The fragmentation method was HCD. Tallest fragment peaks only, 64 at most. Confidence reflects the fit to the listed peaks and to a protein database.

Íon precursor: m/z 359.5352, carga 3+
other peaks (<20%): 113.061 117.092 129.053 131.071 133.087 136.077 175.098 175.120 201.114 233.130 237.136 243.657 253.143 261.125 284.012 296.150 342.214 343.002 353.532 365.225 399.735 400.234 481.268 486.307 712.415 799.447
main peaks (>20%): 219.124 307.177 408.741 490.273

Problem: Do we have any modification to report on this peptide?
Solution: None.

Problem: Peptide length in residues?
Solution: Residue count: 9.

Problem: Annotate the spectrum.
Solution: 175.120: y1, 486.307: y4, 243.657: y4++, 365.225: y6++, 408.741: y7++, 490.273: y8++, 261.125: b2, 296.150: b5++, 712.415: y6-NH3, 799.447: y7-NH3, 399.735: y7-H2O++, 481.268: y8-H2O++, 233.130: a2, 353.532: precursor-H2O+++, 136.077: imm Y

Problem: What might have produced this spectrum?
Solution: PYSSRPLTR - secure, 99%

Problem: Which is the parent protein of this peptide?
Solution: Procollagen galactosyltransferase 2 (COLGALT2, Q8IYK4), residues 400 to 408.

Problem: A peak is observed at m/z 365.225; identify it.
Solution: The signal at m/z 365.225 corresponds to y6++, namely the last 6 residues (SRPLTR), charge 2+.